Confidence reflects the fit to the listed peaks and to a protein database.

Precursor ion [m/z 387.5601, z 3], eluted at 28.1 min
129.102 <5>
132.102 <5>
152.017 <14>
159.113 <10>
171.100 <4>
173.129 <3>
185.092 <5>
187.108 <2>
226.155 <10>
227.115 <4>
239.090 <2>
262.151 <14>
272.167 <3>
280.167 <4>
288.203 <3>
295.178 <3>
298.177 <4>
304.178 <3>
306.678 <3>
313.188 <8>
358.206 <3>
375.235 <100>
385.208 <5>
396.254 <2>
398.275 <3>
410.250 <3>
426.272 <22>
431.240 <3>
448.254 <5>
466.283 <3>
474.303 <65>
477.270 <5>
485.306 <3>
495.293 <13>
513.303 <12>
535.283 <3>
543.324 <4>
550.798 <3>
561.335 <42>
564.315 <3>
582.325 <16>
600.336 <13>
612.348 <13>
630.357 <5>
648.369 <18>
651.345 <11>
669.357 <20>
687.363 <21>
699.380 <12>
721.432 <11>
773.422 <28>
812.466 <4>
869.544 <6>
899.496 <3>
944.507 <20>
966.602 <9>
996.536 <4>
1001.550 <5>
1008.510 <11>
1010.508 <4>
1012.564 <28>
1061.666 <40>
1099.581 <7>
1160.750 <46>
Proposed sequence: KPSISSSVSRL (prob. 99%)
Elemental formula: C49H89N15O17
Explained intensity: 55%
Protein: Centrosomal protein of 295 kDa (CEP295, Q9C0D2)
Protein positions: 2519-2529
Organism: Homo sapiens
Neutral mass: 1159.658 Da
Residues the ladder does not order: K1-P2
Peaks accounted for:
129.102 <5> (unknown)
132.102 <5> (y1)
152.017 <14> (unknown)
159.113 <10> (internal SV-CO)
171.100 <4> (unknown)
173.129 <3> (unknown)
185.092 <5> (internal PS)
187.108 <2> (internal SV)
226.155 <10> (b2)
227.115 <4> (unknown)
239.090 <2> (unknown)
262.151 <14> (unknown)
272.167 <3> (y5-H2O 2+)
280.167 <4> (internal PSI-H2O)
288.203 <3> (y2)
295.178 <3> (b3-H2O)
298.177 <4> (internal PSI)
304.178 <3> (unknown)
306.678 <3> (unknown)
313.188 <8> (b3)
358.206 <3> (y3-NH3)
375.235 <100> (y3)
385.208 <5> (b8-NH3 2+)
396.254 <2> (unknown)
398.275 <3> (a4)
410.250 <3> (unknown)
426.272 <22> (b4)
431.240 <3> (unknown)
448.254 <5> (unknown)
466.283 <3> (unknown)
474.303 <65> (y4)
477.270 <5> (unknown)
485.306 <3> (a5)
495.293 <13> (b5-H2O)
513.303 <12> (b5)
535.283 <3> (unknown)
543.324 <4> (y5-H2O)
550.798 <3> (unknown)
561.335 <42> (y5)
564.315 <3> (unknown)
582.325 <16> (b6-H2O)
600.336 <13> (b6)
612.348 <13> (unknown)
630.357 <5> (y6-H2O)
648.369 <18> (y6)
651.345 <11> (unknown)
669.357 <20> (b7-H2O)
687.363 <21> (b7)
699.380 <12> (unknown)
721.432 <11> (unknown)
773.422 <28> (unknown)
812.466 <4> (unknown)
869.544 <6> (unknown)
899.496 <3> (unknown)
944.507 <20> (unknown)
966.602 <9> (unknown)
996.536 <4> (unknown)
1001.550 <5> (unknown)
1008.510 <11> (unknown)
1010.508 <4> (unknown)
1012.564 <28> (unknown)
1061.666 <40> (unknown)
1099.581 <7> (unknown)
1160.750 <46> (unknown)

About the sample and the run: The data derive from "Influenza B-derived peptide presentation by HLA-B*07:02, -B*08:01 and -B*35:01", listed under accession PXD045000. Sample species: Homo sapiens. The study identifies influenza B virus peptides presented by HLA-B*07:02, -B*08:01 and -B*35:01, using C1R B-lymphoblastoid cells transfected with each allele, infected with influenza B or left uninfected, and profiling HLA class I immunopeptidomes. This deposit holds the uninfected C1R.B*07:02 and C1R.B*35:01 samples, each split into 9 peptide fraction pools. Sample details: strain: C1R.B*07:02; material: B-lymphoblastoid cells; genotype: transfected with HLA-B*07:02; treatment: uninfected; extract: HLA class I peptides immunopurified with W6/32 antibody; fraction: pool 4. No digest: the peptides were measured without adding a protease. Instrument for these spectra: Q Exactive.